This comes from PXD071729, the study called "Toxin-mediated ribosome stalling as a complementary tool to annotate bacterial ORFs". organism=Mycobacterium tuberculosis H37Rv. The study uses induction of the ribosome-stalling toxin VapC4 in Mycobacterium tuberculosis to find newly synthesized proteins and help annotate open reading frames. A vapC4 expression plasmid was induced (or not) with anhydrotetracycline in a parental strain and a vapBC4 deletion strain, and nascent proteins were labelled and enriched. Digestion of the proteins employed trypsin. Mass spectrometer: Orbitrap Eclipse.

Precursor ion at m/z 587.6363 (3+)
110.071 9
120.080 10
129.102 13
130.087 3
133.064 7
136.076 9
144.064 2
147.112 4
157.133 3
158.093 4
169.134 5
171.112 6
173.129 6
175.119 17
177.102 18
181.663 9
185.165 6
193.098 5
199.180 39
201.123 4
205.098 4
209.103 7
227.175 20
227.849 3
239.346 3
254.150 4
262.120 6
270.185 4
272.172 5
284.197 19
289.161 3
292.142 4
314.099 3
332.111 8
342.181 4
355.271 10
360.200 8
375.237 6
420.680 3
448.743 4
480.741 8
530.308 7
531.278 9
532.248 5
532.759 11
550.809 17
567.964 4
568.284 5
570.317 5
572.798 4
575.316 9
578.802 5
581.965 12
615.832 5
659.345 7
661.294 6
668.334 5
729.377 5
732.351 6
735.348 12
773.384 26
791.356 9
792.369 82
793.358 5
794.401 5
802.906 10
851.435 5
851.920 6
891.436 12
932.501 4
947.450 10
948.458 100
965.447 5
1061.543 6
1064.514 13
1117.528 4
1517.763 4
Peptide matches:
- RPYDEVRIDEIAER: fairly confident
Modifications: none
Monoisotopic mass: 1759.8853 Da
Mass error: +1.0 ppm
Explained intensity: 13%
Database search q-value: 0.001
Protein match: Probable transcriptional regulatory protein (Probably TetR-family) (Rv3295, P96900)
Residues: 28-41
Residues the ladder does not order: P2-D4, V6-I8, E10-A12
Interpreted peaks:
imm. Y	136.076
y1-NH3	158.093
y1	175.119
b4	532.248
y9^2	550.809
b9^2	572.798
parent-NH3^3	581.965
b5	661.294
b12^2	729.377
y6	732.351
y13-NH3^2	794.401
y13^2	802.906
Probably mixed in: LLGVGC[Carbamidomethyl]AETVR, 2+, precursor 587.82. Ions: b2 227.175, b3 284.197, y3 375.237, y5 575.316, y6 735.348, y7 792.369, y8 891.436, y9 948.458, y10 1061.543